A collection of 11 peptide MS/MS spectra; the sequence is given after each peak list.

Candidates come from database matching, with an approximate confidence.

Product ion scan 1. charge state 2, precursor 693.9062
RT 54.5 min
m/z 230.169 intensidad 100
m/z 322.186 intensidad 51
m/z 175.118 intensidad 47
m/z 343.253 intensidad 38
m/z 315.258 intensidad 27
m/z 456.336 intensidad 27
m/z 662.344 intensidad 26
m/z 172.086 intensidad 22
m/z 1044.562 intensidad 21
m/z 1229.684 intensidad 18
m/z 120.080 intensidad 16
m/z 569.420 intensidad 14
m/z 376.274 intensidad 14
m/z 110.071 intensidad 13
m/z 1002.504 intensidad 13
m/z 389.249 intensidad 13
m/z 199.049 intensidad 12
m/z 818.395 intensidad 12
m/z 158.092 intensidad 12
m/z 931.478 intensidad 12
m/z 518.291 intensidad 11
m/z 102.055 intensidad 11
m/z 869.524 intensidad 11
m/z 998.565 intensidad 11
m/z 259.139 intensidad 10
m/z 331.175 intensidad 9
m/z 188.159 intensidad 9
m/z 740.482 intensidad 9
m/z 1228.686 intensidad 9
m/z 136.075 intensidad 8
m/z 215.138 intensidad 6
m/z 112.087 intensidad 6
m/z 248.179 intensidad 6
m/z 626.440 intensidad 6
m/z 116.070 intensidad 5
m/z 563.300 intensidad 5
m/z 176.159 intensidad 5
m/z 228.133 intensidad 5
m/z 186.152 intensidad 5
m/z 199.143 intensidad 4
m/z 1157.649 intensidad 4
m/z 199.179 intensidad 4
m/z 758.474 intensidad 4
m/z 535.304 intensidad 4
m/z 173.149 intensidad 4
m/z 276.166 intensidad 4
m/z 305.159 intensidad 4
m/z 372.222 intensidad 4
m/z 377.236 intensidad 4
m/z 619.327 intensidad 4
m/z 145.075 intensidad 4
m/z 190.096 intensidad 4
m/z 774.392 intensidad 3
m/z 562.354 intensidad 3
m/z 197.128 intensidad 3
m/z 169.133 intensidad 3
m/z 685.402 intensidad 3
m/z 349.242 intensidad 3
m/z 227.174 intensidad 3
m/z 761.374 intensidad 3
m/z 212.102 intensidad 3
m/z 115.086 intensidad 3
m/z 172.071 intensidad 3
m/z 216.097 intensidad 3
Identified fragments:
230.169	intact tag
175.118	y1
343.253	b1
315.258	a1
456.336	b2
1044.562	y9
569.420	b3
389.249	y3
818.395	y7
158.092	y1-NH3
931.478	y8
518.291	y4
102.055	immonium E
869.524	b6
998.565	b7
259.139	y2-NH3
740.482	b5
112.087	immonium R-NH3
626.440	b4
276.166	y2
372.222	y3-NH3
761.374	y6
Call: [+229.1629]-ILIGNEELTR
Conf.: high

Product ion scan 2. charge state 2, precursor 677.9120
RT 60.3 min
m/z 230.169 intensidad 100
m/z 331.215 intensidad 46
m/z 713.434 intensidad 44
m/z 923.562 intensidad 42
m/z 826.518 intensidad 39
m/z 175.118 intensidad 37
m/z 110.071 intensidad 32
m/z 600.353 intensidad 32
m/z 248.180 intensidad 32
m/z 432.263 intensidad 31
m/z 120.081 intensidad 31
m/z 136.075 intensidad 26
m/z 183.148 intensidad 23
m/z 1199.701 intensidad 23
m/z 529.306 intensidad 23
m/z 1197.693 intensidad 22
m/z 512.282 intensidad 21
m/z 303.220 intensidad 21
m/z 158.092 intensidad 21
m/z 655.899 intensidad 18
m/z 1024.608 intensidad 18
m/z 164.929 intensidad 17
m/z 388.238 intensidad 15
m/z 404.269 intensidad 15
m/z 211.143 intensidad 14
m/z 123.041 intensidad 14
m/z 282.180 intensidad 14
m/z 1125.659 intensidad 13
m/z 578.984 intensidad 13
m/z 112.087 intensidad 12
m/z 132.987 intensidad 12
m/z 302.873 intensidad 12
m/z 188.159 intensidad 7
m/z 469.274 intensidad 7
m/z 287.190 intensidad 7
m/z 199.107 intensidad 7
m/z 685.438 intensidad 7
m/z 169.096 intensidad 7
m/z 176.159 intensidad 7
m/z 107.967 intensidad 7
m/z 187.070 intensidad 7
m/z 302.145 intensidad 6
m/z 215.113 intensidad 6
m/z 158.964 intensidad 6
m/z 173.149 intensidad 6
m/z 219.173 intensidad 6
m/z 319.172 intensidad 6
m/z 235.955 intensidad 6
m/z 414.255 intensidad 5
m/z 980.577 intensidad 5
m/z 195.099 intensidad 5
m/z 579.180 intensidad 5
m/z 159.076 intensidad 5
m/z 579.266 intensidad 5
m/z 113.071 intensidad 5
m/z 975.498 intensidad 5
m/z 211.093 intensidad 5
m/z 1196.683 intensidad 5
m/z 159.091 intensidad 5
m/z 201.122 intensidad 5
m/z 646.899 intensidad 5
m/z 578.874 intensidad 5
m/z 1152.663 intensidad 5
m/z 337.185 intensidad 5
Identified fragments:
230.169	intact tag
331.215	b1
713.434	b5
923.562	b7
826.518	b6
175.118	y1
600.353	b4
432.263	b2
183.148	internal-LP-CO
529.306	y5
512.282	y5-NH3
303.220	a1
158.092	y1-NH3
1024.608	y10
404.269	a2
211.143	internal-LP
282.180	internal-PAL
112.087	immonium R-NH3
199.107	internal-TP
685.438	a5
169.096	internal-PA
302.145	y3-NH3
215.113	y2-NH3
319.172	y3
414.255	b2-H2O
201.122	internal-LS
Call: [+229.1629]-TTPALLPLSGR
Conf.: high

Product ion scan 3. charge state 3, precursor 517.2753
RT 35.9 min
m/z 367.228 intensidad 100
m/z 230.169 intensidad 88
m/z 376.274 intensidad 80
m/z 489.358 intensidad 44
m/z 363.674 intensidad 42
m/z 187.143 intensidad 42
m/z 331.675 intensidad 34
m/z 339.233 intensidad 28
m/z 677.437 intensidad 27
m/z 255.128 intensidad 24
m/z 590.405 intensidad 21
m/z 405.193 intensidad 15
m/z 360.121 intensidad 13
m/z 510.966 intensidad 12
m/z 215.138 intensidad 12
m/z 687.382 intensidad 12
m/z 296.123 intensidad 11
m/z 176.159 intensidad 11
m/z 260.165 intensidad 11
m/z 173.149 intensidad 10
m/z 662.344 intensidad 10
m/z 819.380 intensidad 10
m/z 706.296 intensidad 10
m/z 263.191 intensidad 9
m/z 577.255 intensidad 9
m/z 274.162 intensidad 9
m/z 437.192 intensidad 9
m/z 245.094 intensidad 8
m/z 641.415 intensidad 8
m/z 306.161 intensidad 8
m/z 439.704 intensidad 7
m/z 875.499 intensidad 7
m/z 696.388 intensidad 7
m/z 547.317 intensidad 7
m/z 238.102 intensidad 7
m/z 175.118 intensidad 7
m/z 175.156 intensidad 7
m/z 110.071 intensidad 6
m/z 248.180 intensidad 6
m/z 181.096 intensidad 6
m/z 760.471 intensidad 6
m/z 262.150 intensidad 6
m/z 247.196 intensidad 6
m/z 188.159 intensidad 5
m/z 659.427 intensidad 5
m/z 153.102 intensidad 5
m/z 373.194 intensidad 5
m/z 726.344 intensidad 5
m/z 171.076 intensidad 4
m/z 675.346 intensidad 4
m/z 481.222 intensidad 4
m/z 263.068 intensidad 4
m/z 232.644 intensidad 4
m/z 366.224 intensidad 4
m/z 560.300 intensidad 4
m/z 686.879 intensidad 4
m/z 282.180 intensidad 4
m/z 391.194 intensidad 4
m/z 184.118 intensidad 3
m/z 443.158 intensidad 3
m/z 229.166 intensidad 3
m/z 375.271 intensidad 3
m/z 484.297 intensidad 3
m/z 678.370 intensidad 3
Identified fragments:
367.228	b1
230.169	intact tag
376.274	y1
489.358	y2
363.674	b4(2+)
187.143	internal-TI-CO
339.233	a1
677.437	y4
590.405	y3
360.121	internal-PM[+15.9949]D
215.138	internal-TI
662.344	b4-CH4SO
437.192	b5(2+)
245.094	internal-PM[+15.9949]
306.161	b3(2+)
875.499	y6-CH4SO
547.317	b3-CH4SO
110.071	immonium H
760.471	y5-CH4SO
659.427	y4-H2O
726.344	b4
263.068	internal-M[+15.9949]D
232.644	b2(2+)
184.118	b1(2+)
Call: [+229.1629]-HPM[+15.9949]DM[+15.9949]STIK[+229.1629]
Conf.: high

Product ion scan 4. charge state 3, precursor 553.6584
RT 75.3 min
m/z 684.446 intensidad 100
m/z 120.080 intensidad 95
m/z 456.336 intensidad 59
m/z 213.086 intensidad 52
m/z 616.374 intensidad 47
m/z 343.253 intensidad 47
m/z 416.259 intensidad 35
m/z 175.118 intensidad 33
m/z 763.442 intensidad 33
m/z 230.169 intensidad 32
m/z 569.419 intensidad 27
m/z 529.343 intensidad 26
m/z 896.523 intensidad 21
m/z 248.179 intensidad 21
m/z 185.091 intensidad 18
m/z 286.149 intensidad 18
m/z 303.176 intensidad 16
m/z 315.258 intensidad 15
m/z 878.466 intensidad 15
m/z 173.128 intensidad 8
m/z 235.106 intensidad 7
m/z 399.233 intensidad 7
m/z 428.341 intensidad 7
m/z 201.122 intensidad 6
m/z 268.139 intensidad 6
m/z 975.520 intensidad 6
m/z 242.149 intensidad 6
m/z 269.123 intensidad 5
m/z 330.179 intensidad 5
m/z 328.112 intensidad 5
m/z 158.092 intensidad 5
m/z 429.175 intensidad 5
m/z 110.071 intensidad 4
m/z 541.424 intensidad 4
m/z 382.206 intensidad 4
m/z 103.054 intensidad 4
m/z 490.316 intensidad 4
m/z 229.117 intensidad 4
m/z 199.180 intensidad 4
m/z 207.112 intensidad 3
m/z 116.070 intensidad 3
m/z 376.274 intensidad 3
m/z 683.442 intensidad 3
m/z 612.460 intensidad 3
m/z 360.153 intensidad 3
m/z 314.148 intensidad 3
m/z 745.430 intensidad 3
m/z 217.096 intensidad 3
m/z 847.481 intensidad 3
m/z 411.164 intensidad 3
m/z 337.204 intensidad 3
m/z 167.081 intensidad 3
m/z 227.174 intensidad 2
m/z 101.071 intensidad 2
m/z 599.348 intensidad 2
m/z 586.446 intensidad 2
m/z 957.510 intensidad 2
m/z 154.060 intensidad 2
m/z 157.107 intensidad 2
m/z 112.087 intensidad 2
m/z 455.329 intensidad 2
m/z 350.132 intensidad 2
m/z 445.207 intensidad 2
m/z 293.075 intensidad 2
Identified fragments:
684.446	b4
120.080	immonium F
456.336	b2
213.086	internal-DP
616.374	y5
343.253	b1
416.259	y3
175.118	y1
763.442	y6
230.169	intact tag
569.419	b3
529.343	y4
896.523	b6
185.091	internal-DP-CO
286.149	y2-NH3
303.176	y2
315.258	a1
878.466	y7
173.128	internal-SL-CO
235.106	internal-FS
399.233	y3-NH3
428.341	a2
201.122	internal-SL
975.520	y8
242.149	internal-LQ
328.112	internal-DPD
158.092	y1-NH3
541.424	a3
229.117	internal-LD
199.180	internal-LL-CO
207.112	internal-FS-CO
360.153	internal-PDF
745.430	y6-H2O
217.096	internal-FS-H2O
227.174	internal-LL
101.071	immonium Q
599.348	y5-NH3
957.510	y8-H2O
157.107	y1-H2O
112.087	immonium R-NH3
350.132	internal-DFS
Call: [+229.1629]-LLLDPDFSLLQR
Conf.: high

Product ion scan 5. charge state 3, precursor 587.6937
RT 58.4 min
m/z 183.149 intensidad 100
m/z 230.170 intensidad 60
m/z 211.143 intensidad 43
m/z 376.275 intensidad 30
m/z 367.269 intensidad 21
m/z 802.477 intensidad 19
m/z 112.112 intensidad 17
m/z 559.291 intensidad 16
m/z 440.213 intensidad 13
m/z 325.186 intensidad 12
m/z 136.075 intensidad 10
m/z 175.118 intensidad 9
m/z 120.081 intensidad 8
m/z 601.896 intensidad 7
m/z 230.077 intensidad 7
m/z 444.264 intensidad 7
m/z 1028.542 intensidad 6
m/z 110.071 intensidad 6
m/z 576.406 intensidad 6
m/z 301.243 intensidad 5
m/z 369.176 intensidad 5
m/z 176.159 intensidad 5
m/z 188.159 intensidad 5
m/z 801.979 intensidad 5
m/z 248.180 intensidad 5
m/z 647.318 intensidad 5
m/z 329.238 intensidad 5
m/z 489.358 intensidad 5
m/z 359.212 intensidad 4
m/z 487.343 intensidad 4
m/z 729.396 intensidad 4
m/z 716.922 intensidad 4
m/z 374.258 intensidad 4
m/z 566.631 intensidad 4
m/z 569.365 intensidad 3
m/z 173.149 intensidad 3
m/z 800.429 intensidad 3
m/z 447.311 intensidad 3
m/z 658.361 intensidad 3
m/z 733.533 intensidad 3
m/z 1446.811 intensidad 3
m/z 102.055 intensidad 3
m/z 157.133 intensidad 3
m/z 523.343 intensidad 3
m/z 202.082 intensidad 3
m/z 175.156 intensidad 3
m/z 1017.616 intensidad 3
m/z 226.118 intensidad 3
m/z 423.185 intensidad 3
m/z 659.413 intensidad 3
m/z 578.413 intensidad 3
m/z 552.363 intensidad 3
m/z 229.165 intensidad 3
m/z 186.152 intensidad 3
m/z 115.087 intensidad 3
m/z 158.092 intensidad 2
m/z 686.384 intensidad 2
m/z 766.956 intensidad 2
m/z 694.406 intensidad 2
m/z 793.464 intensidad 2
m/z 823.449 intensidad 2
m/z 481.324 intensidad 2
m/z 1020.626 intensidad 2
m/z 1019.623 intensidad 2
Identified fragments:
230.170	intact tag
376.275	y1
367.269	y2(2+)
559.291	b3
601.896	y7(2+)
444.264	b2
1028.542	b8
301.243	a1
329.238	b1
729.396	b5
716.922	y9(2+)
800.429	b6
658.361	b4
733.533	y2
659.413	y8(2+)
552.363	y6(2+)
481.324	y4(2+)
Call: [+229.1629]-VDDVAALDK[+229.1629]K[+229.1629]
Conf.: high

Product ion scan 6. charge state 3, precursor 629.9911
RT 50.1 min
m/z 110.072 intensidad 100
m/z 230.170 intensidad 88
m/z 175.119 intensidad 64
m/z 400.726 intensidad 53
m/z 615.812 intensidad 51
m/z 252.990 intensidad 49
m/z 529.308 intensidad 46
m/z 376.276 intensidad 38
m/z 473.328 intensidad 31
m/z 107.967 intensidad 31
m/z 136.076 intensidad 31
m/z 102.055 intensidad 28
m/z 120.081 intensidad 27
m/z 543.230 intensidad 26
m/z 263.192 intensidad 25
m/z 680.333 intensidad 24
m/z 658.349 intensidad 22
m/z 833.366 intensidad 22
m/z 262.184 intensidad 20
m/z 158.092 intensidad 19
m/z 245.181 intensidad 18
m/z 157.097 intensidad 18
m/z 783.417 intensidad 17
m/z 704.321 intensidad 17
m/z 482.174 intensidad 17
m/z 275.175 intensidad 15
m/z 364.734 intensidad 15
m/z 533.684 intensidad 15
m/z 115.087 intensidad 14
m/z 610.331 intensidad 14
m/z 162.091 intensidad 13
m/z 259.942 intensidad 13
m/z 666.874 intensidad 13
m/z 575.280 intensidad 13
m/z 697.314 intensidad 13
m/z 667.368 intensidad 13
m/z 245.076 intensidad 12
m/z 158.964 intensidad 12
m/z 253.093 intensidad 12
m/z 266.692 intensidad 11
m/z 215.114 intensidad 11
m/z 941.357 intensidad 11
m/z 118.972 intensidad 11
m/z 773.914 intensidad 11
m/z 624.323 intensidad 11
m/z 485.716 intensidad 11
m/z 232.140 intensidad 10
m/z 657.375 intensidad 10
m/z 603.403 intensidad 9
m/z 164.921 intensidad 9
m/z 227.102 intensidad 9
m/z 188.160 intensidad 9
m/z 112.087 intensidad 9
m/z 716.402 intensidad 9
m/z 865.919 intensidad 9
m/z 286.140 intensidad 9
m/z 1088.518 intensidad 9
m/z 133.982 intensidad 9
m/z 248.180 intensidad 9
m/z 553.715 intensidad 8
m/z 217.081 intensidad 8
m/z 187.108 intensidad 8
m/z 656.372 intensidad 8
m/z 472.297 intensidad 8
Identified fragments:
230.170	intact tag
175.119	y1
400.726	b5(2+)
615.812	b9(2+)
529.308	y5
102.055	immonium E
680.333	b10(2+)
658.349	y6
158.092	y1-NH3
783.417	b5-NH3
215.114	y2-NH3
232.140	y2
112.087	immonium R-NH3
1088.518	y10
472.297	b2
Call: [+229.1629]-LERGDVSEDEPSLGR
Conf.: fairly high

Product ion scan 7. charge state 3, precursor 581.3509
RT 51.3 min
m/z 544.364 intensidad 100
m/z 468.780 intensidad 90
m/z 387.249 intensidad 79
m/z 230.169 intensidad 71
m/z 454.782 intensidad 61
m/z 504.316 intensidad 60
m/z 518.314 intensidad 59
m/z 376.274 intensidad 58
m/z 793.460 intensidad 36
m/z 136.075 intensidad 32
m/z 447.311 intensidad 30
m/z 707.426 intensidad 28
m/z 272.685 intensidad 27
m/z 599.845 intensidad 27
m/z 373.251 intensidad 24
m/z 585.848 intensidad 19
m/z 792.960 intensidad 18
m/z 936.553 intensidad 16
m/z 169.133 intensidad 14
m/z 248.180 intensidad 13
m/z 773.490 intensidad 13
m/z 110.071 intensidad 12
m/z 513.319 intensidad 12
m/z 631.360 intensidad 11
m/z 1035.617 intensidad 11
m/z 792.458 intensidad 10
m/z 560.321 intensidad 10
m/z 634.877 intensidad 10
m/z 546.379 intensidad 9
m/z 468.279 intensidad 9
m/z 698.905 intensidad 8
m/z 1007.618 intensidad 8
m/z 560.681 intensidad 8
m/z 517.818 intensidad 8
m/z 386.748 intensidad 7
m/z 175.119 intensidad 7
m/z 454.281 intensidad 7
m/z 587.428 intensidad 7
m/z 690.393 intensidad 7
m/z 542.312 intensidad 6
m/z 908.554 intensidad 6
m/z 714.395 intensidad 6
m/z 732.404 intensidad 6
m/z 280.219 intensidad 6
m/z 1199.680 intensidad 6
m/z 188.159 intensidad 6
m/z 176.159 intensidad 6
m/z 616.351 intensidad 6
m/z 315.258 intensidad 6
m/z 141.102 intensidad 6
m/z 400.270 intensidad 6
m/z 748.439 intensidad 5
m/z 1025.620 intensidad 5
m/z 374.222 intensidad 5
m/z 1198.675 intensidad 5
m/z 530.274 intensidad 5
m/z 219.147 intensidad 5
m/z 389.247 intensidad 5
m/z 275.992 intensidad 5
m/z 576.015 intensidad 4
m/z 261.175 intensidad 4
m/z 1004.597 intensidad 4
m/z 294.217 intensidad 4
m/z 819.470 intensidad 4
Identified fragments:
544.364	y3
468.780	b4(2+)
387.249	b3(2+)
230.169	intact tag
518.314	b5(2+)
376.274	y1
136.075	immonium Y
447.311	y2
707.426	y4
272.685	y3(2+)
599.845	b6(2+)
936.553	b4
773.490	b3
1035.617	b5
1007.618	a5
587.428	b1
690.393	y4-NH3
908.554	a4
1199.680	b6 13C
1198.675	b6
294.217	b1(2+)
Call: [+229.1629]-K[+229.1629]GEYVYPAK[+229.1629]
Conf.: high

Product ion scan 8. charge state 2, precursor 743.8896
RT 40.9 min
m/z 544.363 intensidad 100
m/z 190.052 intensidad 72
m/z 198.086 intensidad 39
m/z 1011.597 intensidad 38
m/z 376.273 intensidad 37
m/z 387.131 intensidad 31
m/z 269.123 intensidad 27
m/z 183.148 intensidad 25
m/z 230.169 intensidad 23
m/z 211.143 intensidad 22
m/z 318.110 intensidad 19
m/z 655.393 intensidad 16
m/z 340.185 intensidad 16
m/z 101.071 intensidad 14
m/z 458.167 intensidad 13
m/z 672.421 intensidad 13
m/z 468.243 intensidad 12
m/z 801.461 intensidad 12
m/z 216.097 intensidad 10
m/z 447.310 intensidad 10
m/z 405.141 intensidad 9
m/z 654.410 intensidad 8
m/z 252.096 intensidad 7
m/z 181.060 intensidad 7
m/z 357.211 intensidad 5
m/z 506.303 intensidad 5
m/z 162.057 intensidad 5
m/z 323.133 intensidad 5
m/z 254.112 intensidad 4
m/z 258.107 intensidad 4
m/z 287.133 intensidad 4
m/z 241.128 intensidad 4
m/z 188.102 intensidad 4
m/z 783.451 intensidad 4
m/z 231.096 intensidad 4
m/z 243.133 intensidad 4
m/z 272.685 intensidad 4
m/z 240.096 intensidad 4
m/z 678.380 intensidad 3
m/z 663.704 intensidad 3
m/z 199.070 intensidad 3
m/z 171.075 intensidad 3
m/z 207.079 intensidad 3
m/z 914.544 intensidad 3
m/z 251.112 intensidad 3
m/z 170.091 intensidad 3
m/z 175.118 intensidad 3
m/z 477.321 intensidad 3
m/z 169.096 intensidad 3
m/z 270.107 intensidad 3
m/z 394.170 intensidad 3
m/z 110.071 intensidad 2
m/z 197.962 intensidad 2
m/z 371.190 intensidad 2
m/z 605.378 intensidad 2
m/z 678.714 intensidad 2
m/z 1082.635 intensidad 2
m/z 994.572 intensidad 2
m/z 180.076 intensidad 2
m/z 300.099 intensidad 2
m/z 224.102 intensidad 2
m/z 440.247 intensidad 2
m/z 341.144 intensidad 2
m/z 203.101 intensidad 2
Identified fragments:
544.363	y3
190.052	b1
198.086	internal-QS-H2O
1011.597	y7
376.273	y1
387.131	b3-H2O
269.123	internal-QSA-H2O
183.148	internal-PL-CO
230.169	intact tag
211.143	internal-PL
318.110	b2
655.393	y4-NH3
340.185	internal-PLE
101.071	immonium Q
458.167	b4-H2O
672.421	y4
468.243	internal-PLEQ
801.461	y5
216.097	internal-QS
447.310	y2
405.141	b3
654.410	y4-H2O
506.303	y7(2+)
162.057	a1
254.112	b2-CH4SO
258.107	internal-EQ
287.133	internal-QSA
188.102	internal-QS-CO
783.451	y5-H2O
243.133	internal-LE
240.096	internal-EQ-H2O
914.544	y6
169.096	internal-AP
371.190	internal-LEQ
1082.635	y8
994.572	y7-NH3
300.099	b2-H2O
341.144	b3-CH4SO
Call: [+42.0106]-M[+15.9949]QSAPLEQPAK[+229.1629]
Conf.: high

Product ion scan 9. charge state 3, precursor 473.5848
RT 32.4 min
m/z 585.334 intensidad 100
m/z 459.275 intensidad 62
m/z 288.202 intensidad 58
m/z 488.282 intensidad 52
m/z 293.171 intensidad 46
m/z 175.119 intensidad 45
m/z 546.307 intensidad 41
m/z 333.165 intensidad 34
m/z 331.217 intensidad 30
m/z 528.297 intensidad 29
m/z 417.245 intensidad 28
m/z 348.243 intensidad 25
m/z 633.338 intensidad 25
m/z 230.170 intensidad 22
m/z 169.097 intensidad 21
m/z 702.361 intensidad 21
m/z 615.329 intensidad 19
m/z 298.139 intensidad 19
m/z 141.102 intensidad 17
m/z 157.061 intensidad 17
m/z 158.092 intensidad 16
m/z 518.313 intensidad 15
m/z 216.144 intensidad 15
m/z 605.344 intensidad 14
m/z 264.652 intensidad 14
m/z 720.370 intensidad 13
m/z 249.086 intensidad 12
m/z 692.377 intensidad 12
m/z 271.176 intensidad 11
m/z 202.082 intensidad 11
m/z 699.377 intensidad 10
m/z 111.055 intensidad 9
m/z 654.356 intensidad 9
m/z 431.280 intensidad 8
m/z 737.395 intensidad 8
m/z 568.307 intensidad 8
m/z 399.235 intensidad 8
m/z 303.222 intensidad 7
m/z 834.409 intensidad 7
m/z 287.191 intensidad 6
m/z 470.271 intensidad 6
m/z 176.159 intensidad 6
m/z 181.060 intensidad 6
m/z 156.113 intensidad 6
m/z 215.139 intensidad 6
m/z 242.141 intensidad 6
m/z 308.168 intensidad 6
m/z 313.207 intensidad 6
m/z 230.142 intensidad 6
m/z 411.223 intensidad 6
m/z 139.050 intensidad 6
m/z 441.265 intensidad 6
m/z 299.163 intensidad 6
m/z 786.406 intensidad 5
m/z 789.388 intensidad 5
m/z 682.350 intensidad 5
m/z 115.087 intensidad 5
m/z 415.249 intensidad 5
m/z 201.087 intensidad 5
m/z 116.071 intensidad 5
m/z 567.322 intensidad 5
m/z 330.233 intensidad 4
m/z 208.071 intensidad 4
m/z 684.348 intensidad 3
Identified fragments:
585.334	y5
459.275	b2
288.202	y2
488.282	y4
293.171	y5(2+)
175.119	y1
546.307	b3
331.217	b1
528.297	b3-H2O
417.245	y3
633.338	b4
230.170	intact tag
169.097	internal-PA
702.361	b5-H2O
615.329	b4-H2O
298.139	internal-PAE
141.102	internal-PA-CO
158.092	y1-NH3
518.313	a3
605.344	a4
720.370	b5
692.377	a5
271.176	y2-NH3
202.082	internal-SN
699.377	y6
431.280	a2
568.307	y5-NH3
399.235	y3-H2O
303.222	a1
834.409	b6
470.271	y4-H2O
411.223	internal-PAEL
441.265	b2-H2O
786.406	y7
682.350	y6-NH3
201.087	internal-AE
567.322	y5-H2O
Call: [+229.1629]-TQSSSNPAELR
Conf.: high

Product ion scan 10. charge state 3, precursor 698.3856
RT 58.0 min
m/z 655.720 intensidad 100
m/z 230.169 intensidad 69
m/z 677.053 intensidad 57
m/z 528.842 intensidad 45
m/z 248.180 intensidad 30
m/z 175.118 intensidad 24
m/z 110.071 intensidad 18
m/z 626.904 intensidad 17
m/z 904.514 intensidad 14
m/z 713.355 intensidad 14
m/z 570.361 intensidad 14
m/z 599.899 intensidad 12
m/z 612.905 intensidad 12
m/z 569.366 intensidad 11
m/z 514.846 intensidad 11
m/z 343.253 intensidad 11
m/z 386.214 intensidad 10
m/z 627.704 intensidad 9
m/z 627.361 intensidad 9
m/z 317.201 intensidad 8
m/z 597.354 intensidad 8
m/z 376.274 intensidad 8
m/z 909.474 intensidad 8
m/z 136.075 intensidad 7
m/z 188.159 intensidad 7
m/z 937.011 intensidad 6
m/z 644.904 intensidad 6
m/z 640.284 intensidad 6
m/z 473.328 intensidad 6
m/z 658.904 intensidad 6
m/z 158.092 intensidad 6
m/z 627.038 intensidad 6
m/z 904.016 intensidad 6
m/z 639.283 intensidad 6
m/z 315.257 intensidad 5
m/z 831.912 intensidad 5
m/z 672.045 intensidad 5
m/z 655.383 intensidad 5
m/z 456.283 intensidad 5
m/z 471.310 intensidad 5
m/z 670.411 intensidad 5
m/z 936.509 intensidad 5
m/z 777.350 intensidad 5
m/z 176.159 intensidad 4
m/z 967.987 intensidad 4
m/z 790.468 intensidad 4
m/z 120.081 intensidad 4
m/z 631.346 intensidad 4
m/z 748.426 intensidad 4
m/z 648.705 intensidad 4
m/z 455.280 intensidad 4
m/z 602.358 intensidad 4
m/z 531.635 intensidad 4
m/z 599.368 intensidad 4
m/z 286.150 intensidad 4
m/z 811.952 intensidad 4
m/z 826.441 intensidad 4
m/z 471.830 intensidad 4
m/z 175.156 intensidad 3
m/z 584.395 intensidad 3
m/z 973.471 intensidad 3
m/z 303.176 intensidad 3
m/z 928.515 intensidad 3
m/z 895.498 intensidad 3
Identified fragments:
230.169	intact tag
677.053	precursor-CH4SO(3+)
528.842	b5(2+)
175.118	y1
713.355	y6-CH4SO
343.253	b1
386.214	y3-CH4SO
658.904	b7(2+)
158.092	y1-NH3
315.257	a1
471.310	b2
777.350	y6
602.358	b6(2+)
286.150	y2-NH3
826.441	y7-CH4SO
584.395	b3
973.471	y8-CH4SO
303.176	y2
Call: [+229.1629]-LQLK[+229.1629]DM[+15.9949]IPTEM[+15.9949]QR
Conf.: high

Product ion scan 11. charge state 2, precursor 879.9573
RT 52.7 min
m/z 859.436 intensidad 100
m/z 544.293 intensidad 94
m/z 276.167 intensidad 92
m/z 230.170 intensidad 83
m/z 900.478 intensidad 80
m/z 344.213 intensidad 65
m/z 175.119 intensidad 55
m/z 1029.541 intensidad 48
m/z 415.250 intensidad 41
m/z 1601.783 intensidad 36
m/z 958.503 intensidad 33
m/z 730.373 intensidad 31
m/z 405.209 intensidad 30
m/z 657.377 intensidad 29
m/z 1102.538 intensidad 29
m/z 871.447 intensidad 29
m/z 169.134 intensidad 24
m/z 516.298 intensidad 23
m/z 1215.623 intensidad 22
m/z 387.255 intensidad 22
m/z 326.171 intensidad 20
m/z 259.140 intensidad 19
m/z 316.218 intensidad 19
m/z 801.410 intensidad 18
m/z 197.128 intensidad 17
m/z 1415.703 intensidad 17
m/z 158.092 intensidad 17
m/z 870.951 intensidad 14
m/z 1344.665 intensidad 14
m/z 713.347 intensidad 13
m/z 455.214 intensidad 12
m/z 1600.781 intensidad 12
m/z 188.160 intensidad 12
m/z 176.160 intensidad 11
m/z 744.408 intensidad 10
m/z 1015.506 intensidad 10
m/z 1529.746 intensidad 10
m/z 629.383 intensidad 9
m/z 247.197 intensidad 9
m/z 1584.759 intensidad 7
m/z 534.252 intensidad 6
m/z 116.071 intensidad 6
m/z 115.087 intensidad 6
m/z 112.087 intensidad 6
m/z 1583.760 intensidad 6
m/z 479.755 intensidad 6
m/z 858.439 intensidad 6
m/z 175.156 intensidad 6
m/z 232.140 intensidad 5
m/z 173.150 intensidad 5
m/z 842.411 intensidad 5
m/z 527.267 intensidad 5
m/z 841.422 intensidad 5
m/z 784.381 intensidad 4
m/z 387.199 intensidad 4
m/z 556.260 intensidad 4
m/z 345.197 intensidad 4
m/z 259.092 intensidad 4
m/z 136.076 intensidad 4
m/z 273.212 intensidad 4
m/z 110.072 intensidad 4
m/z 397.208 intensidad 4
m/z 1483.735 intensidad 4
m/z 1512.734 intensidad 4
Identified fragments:
859.436	b6
544.293	b3
276.167	y2
230.170	intact tag
900.478	y8
344.213	b1
175.119	y1
1029.541	b8
415.250	b2
958.503	b7
730.373	y6
405.209	y3
657.377	b4
1102.538	y10
871.447	precursor-NH3(2+)
169.134	internal-PV-CO
516.298	a3
1215.623	y11
387.255	a2
326.171	internal-PVE
259.140	y2-NH3
316.218	a1
801.410	y7
197.128	internal-PV
1415.703	y13
158.092	y1-NH3
870.951	precursor-H2O(2+)
1344.665	y12
713.347	y6-NH3
455.214	internal-PVEE
744.408	b5
1015.506	y9
629.383	a4
534.252	y4
112.087	immonium R-NH3
842.411	b6-NH3
527.267	b3-NH3
841.422	b6-H2O
784.381	y7-NH3
387.199	y3-H2O
556.260	internal-PVEET
259.092	internal-EE
397.208	internal-APVE
1483.735	b12
Call: [+229.1629]-NAEISDVAPVEETR
Conf.: high

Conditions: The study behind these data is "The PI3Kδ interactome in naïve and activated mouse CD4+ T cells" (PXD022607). Species of origin: Mus musculus. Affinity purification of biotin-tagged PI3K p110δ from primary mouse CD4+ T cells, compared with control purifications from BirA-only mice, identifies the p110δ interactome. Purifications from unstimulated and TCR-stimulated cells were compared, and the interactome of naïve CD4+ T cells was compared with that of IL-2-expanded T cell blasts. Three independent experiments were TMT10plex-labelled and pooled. Conditions of this sample: material: CD4+ T cell blasts; extract: streptavidin affinity purification; mixed: p110δ-AviTag vs control pull-down, unstimulated vs TCR-stimulated. Cleaved with trypsin. Instrument and fragmentation method: Q Exactive Plus, HCD.